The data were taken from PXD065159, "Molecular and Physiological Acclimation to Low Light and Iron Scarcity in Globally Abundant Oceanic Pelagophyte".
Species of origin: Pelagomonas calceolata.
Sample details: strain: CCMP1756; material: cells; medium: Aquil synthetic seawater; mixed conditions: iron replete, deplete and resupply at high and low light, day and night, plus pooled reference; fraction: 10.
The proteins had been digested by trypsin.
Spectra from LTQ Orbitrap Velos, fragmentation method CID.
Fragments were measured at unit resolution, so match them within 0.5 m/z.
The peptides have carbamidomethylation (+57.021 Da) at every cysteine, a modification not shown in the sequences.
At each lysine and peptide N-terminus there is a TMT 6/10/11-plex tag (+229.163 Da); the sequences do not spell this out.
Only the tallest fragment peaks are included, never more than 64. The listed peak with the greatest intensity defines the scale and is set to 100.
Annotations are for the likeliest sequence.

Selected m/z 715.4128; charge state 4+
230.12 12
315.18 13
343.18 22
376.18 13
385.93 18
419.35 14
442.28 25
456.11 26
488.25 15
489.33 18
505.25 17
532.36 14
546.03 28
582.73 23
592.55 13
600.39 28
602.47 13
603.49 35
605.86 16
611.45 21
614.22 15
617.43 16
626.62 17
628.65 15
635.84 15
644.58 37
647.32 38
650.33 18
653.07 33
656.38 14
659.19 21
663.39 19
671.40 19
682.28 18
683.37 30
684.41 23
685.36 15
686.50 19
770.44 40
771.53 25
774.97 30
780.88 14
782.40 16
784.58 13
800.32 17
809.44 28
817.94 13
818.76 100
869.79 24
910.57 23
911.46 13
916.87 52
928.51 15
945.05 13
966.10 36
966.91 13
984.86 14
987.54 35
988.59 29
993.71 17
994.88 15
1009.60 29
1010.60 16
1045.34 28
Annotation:
- y7, 770.44
- y7++, 385.93
- y9 +GT, 928.51
- b1 +L, 343.18
- b4 +GSL, 600.39
- b6 +LA, 784.58
- b8++ +YK, 653.07
- b10++ +ED, 774.97
- b11++ +S, 818.76
- b13++ +PV, 916.87
- b14++ +V, 966.10
- b16++ +GT, 1045.34
- y10-H2O, 1009.60
- y12-H2O++, 603.49
- a1, 315.18
- y7 M+1, 771.53
- y10-H2O M+1, 1010.60
Putative peptide: LGSLLAYKEDSPVVGTPQASLVR
Posterior probability: 90%
Mods: only the fixed ones | Theoretical neutral mass: 2857.6319 Da | Precursor mass error: -3.4 ppm | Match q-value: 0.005 | Protein: Calmodulin (PECAL_4P27440, A0A8J2SQT3) | Position in protein: 15281-15303 | Observed mass: 2857.622 Da | Residues whose order the peaks leave open: G2-L4, L5-A6, Y7-K8, E9-D10, P12-V13, G15-T16, P17-R23